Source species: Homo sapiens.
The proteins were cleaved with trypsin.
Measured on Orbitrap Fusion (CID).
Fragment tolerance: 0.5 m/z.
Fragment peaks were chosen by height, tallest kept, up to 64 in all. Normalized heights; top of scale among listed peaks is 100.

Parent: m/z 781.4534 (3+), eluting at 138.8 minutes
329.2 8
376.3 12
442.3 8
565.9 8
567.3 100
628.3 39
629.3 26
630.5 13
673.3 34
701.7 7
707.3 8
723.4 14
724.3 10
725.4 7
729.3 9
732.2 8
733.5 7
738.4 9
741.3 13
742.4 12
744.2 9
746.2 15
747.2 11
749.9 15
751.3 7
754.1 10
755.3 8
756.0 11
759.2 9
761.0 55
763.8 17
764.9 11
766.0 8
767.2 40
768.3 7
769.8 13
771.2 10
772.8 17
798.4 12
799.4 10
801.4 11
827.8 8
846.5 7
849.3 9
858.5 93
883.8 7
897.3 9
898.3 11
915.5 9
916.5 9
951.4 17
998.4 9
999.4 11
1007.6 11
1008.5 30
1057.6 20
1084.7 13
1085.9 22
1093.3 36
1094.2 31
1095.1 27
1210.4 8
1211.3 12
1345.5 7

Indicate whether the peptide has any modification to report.
Yes, it bears a TMT 6/10/11-plex tag on the N-terminus and a TMT 6/10/11-plex tag on K11.

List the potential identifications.
[TMT6plex]-VLADLGVTPDK[TMT6plex]ITNSGQR
Confidence: 99%

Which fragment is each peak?
b1 329.2, b2 442.3, y8++ 567.3, b4 628.3, y10++ 673.3, y11++ or b5-H2O 723.4, b5 741.3, y12++ 772.8, b6 798.4, y13++ 801.4, y15++ 915.5, y16++ 951.4, y17++ 1007.6, b17++ 1084.7